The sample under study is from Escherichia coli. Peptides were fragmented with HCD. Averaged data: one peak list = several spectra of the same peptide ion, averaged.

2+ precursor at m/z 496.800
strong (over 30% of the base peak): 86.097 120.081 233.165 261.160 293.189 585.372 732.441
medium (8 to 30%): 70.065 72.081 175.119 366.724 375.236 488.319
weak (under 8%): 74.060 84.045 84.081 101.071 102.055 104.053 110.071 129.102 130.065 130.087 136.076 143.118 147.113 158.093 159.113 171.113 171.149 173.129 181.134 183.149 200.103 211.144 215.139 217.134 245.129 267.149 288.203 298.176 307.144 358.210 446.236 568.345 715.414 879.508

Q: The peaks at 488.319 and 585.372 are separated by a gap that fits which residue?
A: Observed difference: 97.053. Matching residue: proline (P). Residue mass: 97.053.

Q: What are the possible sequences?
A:
1) LFFPLSLR [99%]

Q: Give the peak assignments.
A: 70.065 -> immonium P, 86.097 -> immonium L/I, 120.081 -> immonium F, 158.093 -> y1-NH3+, 175.119 -> y1+, 183.149 -> PL-CO internal, 211.144 -> PL internal, 217.134 -> FP-CO internal, 233.165 -> a2+, 245.129 -> FP internal, 261.160 -> b2+, 288.203 -> y2+, 293.189 -> y5++, 298.176 -> PLS internal, 358.210 -> y3-NH3+, 366.724 -> y6++, 375.236 -> y3+, 488.319 -> y4+, 568.345 -> y5-NH3+, 585.372 -> y5+, 715.414 -> y6-NH3+, 732.441 -> y6+, 879.508 -> y7+

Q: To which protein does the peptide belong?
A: Sensor protein PhoQ (phoQ, P23837), residues 7 to 14.

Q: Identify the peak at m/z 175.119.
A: The annotation at m/z 175.119 is y1+, which stands for the last residue (R), charge 1+.